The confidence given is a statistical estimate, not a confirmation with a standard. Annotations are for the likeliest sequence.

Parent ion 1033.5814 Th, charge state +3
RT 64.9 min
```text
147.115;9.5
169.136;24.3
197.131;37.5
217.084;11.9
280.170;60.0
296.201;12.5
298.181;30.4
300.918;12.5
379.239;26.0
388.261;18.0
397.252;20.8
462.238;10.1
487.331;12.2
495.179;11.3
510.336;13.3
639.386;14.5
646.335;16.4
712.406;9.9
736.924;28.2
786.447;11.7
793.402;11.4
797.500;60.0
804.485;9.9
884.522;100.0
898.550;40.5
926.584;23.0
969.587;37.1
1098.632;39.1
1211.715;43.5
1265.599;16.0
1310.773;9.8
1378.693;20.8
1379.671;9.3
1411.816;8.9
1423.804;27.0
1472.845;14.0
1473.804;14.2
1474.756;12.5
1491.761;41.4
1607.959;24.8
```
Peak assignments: y1 +K = 147.115 | y3 +LQ = 388.261 | y4 +V = 487.331 | y7 +PNV = 797.500 | y8 +T = 898.550 | y9 +A = 969.587 | y10 +E = 1098.632 | y11 +I = 1211.715 | y15 = 1607.959 | y15++ = 804.485 | b6 = 646.335 | b7 +F = 793.402 | b12 = 1265.599 | b13 +L = 1378.693 | b14 +I = 1491.761 | b14-NH3 = 1474.756 | internal PV-CO = 169.136 | internal PV = 197.131 | internal PVT-H2O = 280.170 | internal PVT = 298.181 | internal PVTV = 397.252 | internal PVTVI = 510.336
Leading candidate: VGM[Oxidation]TQIFTANGELIPVTVIEATPNVVLQK (99%)
Chemical formula: C139H232N34O43S
Theoretical neutral mass: 3097.6733 Da
Mass error: +15.8 ppm
Explained intensity: 63%
Bonds covered: 13 of 28
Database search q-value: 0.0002
From protein: Large ribosomal subunit protein uL3 (rplC, A0A1D2JVA2)
Protein positions: 10-38
Residues the ladder does not order: V1-I6, T8-E12, P15-V18, P23-V25, L27-Q28

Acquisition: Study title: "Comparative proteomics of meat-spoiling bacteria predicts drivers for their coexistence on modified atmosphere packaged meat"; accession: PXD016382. Recorded for this sample: material: bacterial cells; medium: meat simulation medium; time: exponential growth phase. The enzyme used for digestion was trypsin. MS/MS on Q Exactive HF-X, fragmentation by HCD.